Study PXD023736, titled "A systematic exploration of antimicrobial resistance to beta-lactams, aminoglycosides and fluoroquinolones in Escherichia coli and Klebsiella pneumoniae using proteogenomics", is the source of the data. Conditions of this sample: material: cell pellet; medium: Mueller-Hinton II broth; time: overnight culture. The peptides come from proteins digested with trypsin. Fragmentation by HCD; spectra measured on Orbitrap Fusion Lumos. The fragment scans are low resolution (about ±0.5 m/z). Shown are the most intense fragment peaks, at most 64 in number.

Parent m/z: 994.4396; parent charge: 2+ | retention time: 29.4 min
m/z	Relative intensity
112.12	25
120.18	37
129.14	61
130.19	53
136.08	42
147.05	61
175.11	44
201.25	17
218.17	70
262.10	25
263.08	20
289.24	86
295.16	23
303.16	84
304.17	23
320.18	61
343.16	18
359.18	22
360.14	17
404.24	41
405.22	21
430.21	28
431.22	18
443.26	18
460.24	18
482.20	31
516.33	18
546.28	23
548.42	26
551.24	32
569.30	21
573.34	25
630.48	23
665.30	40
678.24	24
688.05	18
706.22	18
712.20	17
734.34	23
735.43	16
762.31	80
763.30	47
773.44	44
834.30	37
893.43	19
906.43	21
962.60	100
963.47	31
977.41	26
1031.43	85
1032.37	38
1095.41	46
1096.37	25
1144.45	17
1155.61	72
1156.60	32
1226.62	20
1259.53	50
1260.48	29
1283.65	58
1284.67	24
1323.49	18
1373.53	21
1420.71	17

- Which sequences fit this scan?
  {"YRPETDM(ox)ADLDNFDAAK": 0.99}

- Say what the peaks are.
  147.05: y1
218.17: y2
289.24: y3
404.24: y4
551.24: y5
665.30: y6
893.43: y8
1226.62: y11
320.18: b2
546.28: b4
762.31: b6
1095.41: b9
548.42: b9 2+
1323.49: b11
129.14: y1-H2O
303.16: b2-NH3
734.34: a6
120.18: Imm-F
763.30: b6 isotope
1096.37: b9 isotope

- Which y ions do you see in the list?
  y1, y2, y3, y4, y5, y6, y8 and y11.

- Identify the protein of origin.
  Lysine--tRNA ligase, heat inducible (lysU, P0A8N6), residues 336 to 352.

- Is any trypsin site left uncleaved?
  No missed cleavages.

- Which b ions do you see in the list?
  b2, b4, b6, b9 and b11.